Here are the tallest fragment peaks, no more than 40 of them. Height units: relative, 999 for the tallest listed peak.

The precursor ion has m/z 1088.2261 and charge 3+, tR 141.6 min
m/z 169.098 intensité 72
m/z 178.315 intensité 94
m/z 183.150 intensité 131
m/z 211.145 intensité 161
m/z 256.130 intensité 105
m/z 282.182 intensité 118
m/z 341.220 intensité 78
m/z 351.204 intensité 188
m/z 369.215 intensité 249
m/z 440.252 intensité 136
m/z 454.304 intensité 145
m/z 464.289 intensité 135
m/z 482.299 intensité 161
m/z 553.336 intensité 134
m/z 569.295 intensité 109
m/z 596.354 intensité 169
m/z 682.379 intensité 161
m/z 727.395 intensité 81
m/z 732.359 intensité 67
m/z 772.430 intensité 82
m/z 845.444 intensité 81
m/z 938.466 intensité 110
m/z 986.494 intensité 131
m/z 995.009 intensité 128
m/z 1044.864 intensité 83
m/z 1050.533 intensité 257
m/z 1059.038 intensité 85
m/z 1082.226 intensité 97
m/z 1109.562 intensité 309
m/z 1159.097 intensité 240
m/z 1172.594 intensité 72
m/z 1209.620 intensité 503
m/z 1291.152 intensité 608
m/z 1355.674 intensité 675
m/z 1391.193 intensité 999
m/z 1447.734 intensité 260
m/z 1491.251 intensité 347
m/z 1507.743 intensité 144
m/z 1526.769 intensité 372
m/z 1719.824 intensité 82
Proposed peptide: LPASLAEYTVTQLRPN(deam)ATYSVC(cam)VMPLGPGR [highly likely]
Modified residues: deamidation on N16 and carbamidomethylation on C22 | Calculated monoisotopic mass: 3261.6526 Da | Error: +1.2 ppm | Share of listed intensity explained: 97% | Backbone bonds with an ion: 18 of 29 | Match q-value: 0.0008 | Source protein: Vasorin (VASN, Q6EMK4) | Residues: 513-542 | Precursor neutral mass: 3261.656 Da | Order not fixed by the main ion series: L1-P2, P15-N16, A17-Y19, S20-V21, C22-V23, P25-R30
Peak labels:
m/z 169.098 intensité 72 = internal-PA
m/z 178.315 intensité 94 = ?
m/z 183.150 intensité 131 = a2
m/z 211.145 intensité 161 = b2
m/z 256.130 intensité 105 = internal-PAS
m/z 282.182 intensité 118 = b3
m/z 341.220 intensité 78 = a4
m/z 351.204 intensité 188 = b4-18
m/z 369.215 intensité 249 = b4
m/z 440.252 intensité 136 = internal-PASLA
m/z 454.304 intensité 145 = a5
m/z 464.289 intensité 135 = b5-18
m/z 482.299 intensité 161 = b5
m/z 553.336 intensité 134 = b6
m/z 569.295 intensité 109 = internal-PASLAE
m/z 596.354 intensité 169 = y6
m/z 682.379 intensité 161 = b7
m/z 727.395 intensité 81 = y7
m/z 732.359 intensité 67 = ?
m/z 772.430 intensité 82 = b14^2+
m/z 845.444 intensité 81 = b8
m/z 938.466 intensité 110 = y17^2+
m/z 986.494 intensité 131 = y9
m/z 995.009 intensité 128 = y18^2+
m/z 1044.864 intensité 83 = ?
m/z 1050.533 intensité 257 = y19-17^2+
m/z 1059.038 intensité 85 = y19^2+
m/z 1082.226 intensité 97 = prec-18^3+
m/z 1109.562 intensité 309 = y20^2+
m/z 1159.097 intensité 240 = y21^2+
m/z 1172.594 intensité 72 = y11
m/z 1209.620 intensité 503 = y22^2+
m/z 1291.152 intensité 608 = y23^2+
m/z 1355.674 intensité 675 = y24^2+
m/z 1391.193 intensité 999 = y25^2+
m/z 1447.734 intensité 260 = y26^2+
m/z 1491.251 intensité 347 = y27^2+
m/z 1507.743 intensité 144 = y14
m/z 1526.769 intensité 372 = y28^2+
m/z 1719.824 intensité 82 = y16

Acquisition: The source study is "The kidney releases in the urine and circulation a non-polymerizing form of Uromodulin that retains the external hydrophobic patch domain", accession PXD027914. Source organism: Homo sapiens. Conditions of this sample: method: Orbitrap Fusion Lumos, trypsin digest, EThcD. Enzymatic digestion was performed using trypsin. Fragmentation | HCD.